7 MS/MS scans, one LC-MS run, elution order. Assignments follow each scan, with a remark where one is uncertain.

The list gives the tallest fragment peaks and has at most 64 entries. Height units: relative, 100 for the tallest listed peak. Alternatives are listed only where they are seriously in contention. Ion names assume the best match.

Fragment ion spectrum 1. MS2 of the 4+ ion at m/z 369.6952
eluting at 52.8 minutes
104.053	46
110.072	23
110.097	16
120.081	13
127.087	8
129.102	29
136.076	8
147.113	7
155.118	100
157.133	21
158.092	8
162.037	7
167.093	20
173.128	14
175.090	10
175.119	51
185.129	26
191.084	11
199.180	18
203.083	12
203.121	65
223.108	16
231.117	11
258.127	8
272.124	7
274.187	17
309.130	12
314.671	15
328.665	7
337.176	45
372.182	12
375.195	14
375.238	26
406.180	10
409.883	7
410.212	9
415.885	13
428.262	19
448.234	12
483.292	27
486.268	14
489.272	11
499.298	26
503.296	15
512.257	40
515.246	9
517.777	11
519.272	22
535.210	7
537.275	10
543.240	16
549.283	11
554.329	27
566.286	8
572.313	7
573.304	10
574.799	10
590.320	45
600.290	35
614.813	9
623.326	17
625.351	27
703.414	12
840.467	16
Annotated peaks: {"175.119": "y1", "274.187": "y2", "375.238": "y3", "503.296": "y4", "590.320": "y5", "703.414": "y6", "840.467": "y7", "517.777": "y8(2+)", "574.799": "y9(2+)", "623.326": "y10(2+)", "415.885": "y10(3+)", "231.117": "b2", "158.092": "y1-NH3", "486.268": "y4-NH3", "572.313": "y5-H2O", "573.304": "y5-NH3", "566.286": "y9-NH3(2+)", "614.813": "y10-NH3(2+)", "203.121": "a2", "406.180": "internal PNH(+57.02)", "543.240": "internal PNH(+57.02)H", "104.053": "imm(M)", "110.072": "imm(H)"}
Candidates, best first:
1. VMPNH(+57.02)HLSQTVR | 0.65
2. VMPNHH(+57.02)LSQTVR | 0.10
Localization is not certain.

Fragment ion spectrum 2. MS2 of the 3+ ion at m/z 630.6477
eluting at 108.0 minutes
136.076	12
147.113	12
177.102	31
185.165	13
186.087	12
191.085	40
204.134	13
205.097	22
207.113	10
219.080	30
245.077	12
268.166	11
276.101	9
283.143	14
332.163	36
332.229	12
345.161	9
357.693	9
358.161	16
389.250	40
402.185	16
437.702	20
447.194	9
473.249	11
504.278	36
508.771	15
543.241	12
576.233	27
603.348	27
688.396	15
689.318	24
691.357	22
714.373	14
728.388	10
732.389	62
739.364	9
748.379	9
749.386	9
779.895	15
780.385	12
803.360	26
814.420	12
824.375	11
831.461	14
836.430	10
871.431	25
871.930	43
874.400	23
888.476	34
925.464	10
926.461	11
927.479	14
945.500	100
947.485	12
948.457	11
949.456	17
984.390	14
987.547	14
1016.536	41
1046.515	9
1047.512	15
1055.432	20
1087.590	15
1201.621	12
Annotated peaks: {"147.113": "y1", "332.229": "y2", "389.250": "y3", "504.278": "y4", "603.348": "y5", "732.389": "y6", "831.461": "y7", "888.476": "y8", "945.500": "y9", "473.249": "y9(2+)", "1016.536": "y10", "508.771": "y10(2+)", "1201.621": "y12", "779.895": "y15(2+)", "836.430": "y16(2+)", "219.080": "b2", "332.163": "b3", "447.194": "b4", "576.233": "b5", "689.318": "b6", "803.360": "b7", "874.400": "b8", "714.373": "y6-H2O", "357.693": "y6-H2O(2+)", "268.166": "b3-CH4SO", "739.364": "b7-CH4SO", "191.085": "a2", "186.087": "internal NA", "245.077": "internal DE", "358.161": "internal IDE"}
Candidates, best first:
1. M(+15.99)AIDEINAAGGVEVDGK(+57.02)K | 0.55
2. M(+15.99)AIDEINAAGGVEVDGKK(+57.02) | 0.15
Localization is not certain.

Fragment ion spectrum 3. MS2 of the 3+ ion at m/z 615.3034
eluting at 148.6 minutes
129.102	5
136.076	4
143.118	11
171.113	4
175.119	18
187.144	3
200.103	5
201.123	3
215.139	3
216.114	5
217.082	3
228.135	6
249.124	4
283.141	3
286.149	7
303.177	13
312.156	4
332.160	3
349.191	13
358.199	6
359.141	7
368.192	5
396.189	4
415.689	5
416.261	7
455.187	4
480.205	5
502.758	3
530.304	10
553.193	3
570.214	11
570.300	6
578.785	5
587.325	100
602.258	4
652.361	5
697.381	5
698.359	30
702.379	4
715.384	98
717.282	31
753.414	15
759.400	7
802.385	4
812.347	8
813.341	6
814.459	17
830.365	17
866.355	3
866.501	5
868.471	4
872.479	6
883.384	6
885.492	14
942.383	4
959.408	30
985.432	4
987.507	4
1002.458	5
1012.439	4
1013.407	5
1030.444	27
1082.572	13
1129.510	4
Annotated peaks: {"175.119": "y1", "303.177": "y2", "416.261": "y3", "530.304": "y4", "587.325": "y5", "715.384": "y6", "358.199": "y6(2+)", "814.459": "y7", "885.492": "y8", "602.258": "b5", "717.282": "b6", "830.365": "b7", "959.408": "b8", "1030.444": "b9", "1129.510": "b10", "286.149": "y2-NH3", "570.300": "y5-NH3", "698.359": "y6-NH3", "868.471": "y8-NH3", "812.347": "b7-H2O", "813.341": "b7-NH3", "942.383": "b8-NH3", "1012.439": "b9-H2O", "1013.407": "b9-NH3", "332.160": "a3", "1002.458": "a9", "143.118": "internal AV-CO", "171.113": "internal AV", "228.135": "internal VQ", "455.187": "internal PS(+27.99)QN", "570.214": "internal PS(+27.99)QND"}
Candidates, best first:
1. FPS(+27.99)QNDLEAVQGNIQR | 0.70
2. (+27.99)-FPSQNDLEAVQGNIQR | 0.10
Localization is not certain.

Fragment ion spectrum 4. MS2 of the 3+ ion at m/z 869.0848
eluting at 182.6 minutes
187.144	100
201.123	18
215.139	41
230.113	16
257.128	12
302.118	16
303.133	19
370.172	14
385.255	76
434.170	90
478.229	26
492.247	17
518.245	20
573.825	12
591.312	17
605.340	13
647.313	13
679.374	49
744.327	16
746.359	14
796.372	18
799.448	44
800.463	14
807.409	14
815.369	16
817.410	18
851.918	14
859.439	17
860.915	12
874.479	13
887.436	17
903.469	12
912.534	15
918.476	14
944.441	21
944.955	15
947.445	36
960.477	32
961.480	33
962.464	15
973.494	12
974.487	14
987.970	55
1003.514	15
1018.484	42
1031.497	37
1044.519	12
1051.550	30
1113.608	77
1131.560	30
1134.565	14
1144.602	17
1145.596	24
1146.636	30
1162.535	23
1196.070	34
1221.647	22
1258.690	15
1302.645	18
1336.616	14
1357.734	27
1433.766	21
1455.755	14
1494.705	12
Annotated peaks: {"385.255": "y3", "799.448": "y6", "912.534": "y7", "1146.636": "y9", "573.825": "y9(2+)", "1357.734": "y11", "679.374": "y11(2+)", "851.918": "y14(2+)", "887.436": "y15(2+)", "944.441": "y16(2+)", "987.970": "y17(2+)", "1044.519": "y18(2+)", "1196.070": "y21(2+)", "215.139": "b2", "518.245": "b5", "1018.484": "b10", "1455.755": "y12-NH3", "815.369": "b8-NH3", "187.144": "a2"}
Candidates, best first:
1. TISTDISNADS(+27.99)DPNPHIWLDPIR | 0.85
PTMs: formylation on S11
Elemental formula: C113H173N31O40
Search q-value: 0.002

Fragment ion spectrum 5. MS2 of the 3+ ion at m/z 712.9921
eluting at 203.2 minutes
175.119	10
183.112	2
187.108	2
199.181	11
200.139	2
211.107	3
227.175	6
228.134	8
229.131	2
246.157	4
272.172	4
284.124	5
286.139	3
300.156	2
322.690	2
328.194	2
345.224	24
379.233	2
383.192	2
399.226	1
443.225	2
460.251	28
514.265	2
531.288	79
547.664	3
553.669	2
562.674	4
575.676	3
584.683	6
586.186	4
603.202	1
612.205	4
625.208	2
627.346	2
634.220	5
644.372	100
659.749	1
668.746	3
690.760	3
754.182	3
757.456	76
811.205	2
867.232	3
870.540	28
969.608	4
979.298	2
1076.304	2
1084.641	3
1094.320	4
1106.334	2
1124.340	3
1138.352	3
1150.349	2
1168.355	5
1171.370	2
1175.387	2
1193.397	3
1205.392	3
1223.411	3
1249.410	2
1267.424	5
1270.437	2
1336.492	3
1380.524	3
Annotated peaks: {"175.119": "y1", "246.157": "y2", "345.224": "y3", "460.251": "y4", "531.288": "y5", "644.372": "y6", "322.690": "y6(2+)", "757.456": "y7", "379.233": "y7(2+)", "870.540": "y8", "969.608": "y9", "1084.641": "y10", "228.134": "b2", "1168.355": "b11", "1267.424": "b12", "1380.524": "b13", "229.131": "y2-NH3", "328.194": "y3-NH3", "443.225": "y4-NH3", "514.265": "y5-NH3", "627.346": "y6-NH3", "211.107": "b2-NH3", "867.232": "b8-H2O", "1150.349": "b11-H2O", "1249.410": "b12-H2O", "200.139": "a2", "199.181": "internal LI-CO", "227.175": "internal LI", "284.124": "internal PAD", "286.139": "internal ADV", "300.156": "internal LAD", "383.192": "internal PADV", "399.226": "internal ADVL"}
Candidates, best first:
1. LNTEGDDSPADVLILADVAR, carrying an iron(III) ion in place of three protons (+52.911 Da) at an undetermined site | 0.90

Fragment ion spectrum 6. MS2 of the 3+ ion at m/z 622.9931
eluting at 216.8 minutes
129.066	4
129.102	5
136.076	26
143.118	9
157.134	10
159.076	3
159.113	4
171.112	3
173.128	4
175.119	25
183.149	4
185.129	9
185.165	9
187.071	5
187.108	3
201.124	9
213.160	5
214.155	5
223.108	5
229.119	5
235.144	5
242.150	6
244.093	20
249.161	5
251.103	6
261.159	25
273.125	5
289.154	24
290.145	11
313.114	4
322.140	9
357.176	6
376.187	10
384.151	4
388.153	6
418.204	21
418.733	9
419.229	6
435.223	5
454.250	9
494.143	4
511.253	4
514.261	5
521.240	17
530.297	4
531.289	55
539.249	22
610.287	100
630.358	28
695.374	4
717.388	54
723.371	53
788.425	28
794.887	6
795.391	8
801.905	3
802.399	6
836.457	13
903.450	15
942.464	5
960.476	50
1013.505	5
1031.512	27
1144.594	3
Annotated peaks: {"175.119": "y1", "290.145": "y2", "418.204": "y3", "531.289": "y4", "630.358": "y5", "717.388": "y6", "788.425": "y7", "903.450": "y8", "960.476": "y9", "1031.512": "y10", "1144.594": "y11", "289.154": "b2", "376.187": "b3", "539.249": "b4", "610.287": "b5", "723.371": "b6", "836.457": "b7", "514.261": "y4-NH3", "942.464": "y9-H2O", "1013.505": "y10-H2O", "521.240": "b4-H2O", "261.159": "a2", "511.253": "a4", "695.374": "a6", "129.066": "internal AG", "157.134": "internal AL-CO", "159.076": "internal AS", "159.113": "internal VS-CO", "185.129": "internal AL", "185.165": "internal VL-CO", "187.071": "internal DA", "187.108": "internal VS", "213.160": "internal VL", "214.155": "internal LQ-CO", "223.108": "internal SY-CO", "242.150": "internal LQ", "244.093": "internal QD", "251.103": "internal SY", "322.140": "internal SYA", "357.176": "internal LQD", "435.223": "internal SYAL", "136.076": "imm(Y)"}
Candidates, best first:
1. (+26.02)-YVSYALLAGDASVLQDR | 0.85
PTMs: an acetaldehyde adduct on the N-terminus
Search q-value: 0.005

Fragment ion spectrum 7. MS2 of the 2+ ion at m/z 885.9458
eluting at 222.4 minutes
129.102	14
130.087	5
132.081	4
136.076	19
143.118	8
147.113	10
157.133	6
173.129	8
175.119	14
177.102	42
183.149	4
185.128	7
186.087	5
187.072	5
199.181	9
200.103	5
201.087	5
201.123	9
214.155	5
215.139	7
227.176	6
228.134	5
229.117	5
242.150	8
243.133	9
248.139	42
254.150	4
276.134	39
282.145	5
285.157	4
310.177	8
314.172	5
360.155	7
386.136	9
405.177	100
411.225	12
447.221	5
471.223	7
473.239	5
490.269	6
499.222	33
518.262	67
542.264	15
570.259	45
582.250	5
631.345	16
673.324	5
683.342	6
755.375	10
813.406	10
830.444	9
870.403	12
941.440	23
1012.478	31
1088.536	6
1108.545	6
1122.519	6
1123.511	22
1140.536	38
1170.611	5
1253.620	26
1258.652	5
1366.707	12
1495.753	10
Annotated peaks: {"147.113": "y1", "310.177": "y2", "411.225": "y3", "542.264": "y4", "755.375": "y6", "870.403": "y7", "941.440": "y8", "471.223": "y8(2+)", "1012.478": "y9", "1140.536": "y10", "1253.620": "y11", "1366.707": "y12", "1495.753": "y13", "276.134": "b2", "405.177": "b3", "518.262": "b4", "631.345": "b5", "830.444": "b7", "129.102": "y1-H2O", "130.087": "y1-NH3", "1122.519": "y10-H2O", "1123.511": "y10-NH3", "177.102": "a1", "248.139": "a2", "490.269": "a4", "187.072": "internal AD", "199.181": "internal LI-CO", "200.103": "internal QA", "201.087": "internal AE", "214.155": "internal IQ-CO", "215.139": "internal EL-CO", "227.176": "internal LI", "242.150": "internal IQ", "243.133": "internal EL", "314.172": "internal AEL", "136.076": "imm(Y)"}
Candidates, best first:
1. (+57.02)-FAELIQAADNVMTYK | 0.70

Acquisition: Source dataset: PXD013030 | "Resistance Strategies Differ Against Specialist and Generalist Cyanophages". Sample conditions: organism: Synechococcus; treatment: cyanophage infection. Digestion: trypsin. Mass spectrometer Q Exactive, fragmentation HCD.